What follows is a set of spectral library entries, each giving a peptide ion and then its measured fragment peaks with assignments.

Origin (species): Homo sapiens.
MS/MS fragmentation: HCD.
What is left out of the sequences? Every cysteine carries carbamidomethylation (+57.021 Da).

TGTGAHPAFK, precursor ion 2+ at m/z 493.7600
110.072  26 "immonium H",
120.081  9 "immonium F",
129.103  34 "y1-H2O",
130.087  20 "y1-NH3",
131.082  17 "a2",
136.076  7,
147.113  31 "y1",
159.077  39 "b2",
169.097  6 "internal-PA",
171.150  27,
199.145  13,
212.103  6,
214.119  10,
235.119  6 "internal-HP",
242.114  5 "b3-H2O",
251.113  6,
260.126  10 "b3",
260.197  6,
266.125  7 "internal-GAH",
276.171  6 "y2-H2O",
288.146  6,
294.182  23 "y2",
299.136  6 "b4-H2O",
300.169  10 "y5^2",
314.172  8,
316.166  9 "internal-PAF",
364.200  15 "y7^2",
365.222  10 "y3",
367.174  6 "internal-TGAH",
370.173  6 "b5-H2O",
405.717  34 "y8-H2O^2",
414.722  37 "y8^2",
432.257  14,
434.227  20 "y9-H2O^2",
443.233  24 "y9^2",
462.272  100 "y4",
462.737  7,
475.745  11,
479.237  6,
483.759  5,
484.261  9,
484.753  47 "precursor-H2O^2",
489.225  5,
497.248  8 "a6",
507.229  16 "b6-H2O",
525.242  16 "b6",
561.301  10,
581.321  13,
599.330  22 "y5",
600.317  16,
650.330  5,
664.318  5,
670.369  13 "y6",
674.380  11,
682.334  7,
693.333  7 "b8",
727.388  57 "y7",
729.403  6,
789.411  52,
822.390  6 "b9-H2O",
828.439  27 "y8",
840.400  11 "b9",
885.459  13 "y9",
888.473  7
Confidence in the match: 99%